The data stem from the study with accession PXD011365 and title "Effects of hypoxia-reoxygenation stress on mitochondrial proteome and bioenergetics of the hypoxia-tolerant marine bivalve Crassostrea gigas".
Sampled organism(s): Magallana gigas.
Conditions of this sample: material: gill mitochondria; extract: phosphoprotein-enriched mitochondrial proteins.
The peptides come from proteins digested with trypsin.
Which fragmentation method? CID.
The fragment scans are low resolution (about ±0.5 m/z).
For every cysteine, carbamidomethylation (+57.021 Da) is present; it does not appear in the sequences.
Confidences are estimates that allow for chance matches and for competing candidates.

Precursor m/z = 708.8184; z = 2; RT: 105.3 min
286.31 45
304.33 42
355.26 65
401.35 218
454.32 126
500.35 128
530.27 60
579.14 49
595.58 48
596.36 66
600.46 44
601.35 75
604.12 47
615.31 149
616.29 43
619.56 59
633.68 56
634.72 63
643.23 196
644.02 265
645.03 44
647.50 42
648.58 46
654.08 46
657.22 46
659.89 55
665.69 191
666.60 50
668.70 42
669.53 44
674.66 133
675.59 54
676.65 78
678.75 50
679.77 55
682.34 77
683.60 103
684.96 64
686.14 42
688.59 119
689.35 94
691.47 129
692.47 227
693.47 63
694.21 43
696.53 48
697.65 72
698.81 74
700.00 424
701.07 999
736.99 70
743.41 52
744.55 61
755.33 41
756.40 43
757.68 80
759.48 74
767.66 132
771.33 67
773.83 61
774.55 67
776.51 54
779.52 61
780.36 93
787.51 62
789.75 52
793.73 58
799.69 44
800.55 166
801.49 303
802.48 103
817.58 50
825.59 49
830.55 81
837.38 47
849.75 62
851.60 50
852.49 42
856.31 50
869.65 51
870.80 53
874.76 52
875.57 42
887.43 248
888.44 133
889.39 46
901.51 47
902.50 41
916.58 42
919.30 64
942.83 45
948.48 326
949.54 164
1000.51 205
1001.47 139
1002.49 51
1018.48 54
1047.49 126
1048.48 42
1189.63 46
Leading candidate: MPGMLSGFYEER (almost certain)
Modified residues: none | Formula: C62H93N15O19S2 | Intensity explained: 16% | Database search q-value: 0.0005 | Observed mass: 1415.622 Da | Order not shown by the fragments: M1-M4, Y9-E10, E11-R12
Labelled peaks: 304.33 -> y2, 530.27 -> b5, 596.36 -> y4, 700.00 -> precursor-H2O 2+, 743.41 -> y5, 800.55 -> y6, 887.43 -> y7, 888.44 -> y7 M+1, 1000.51 -> y8, 1001.47 -> y8 M+1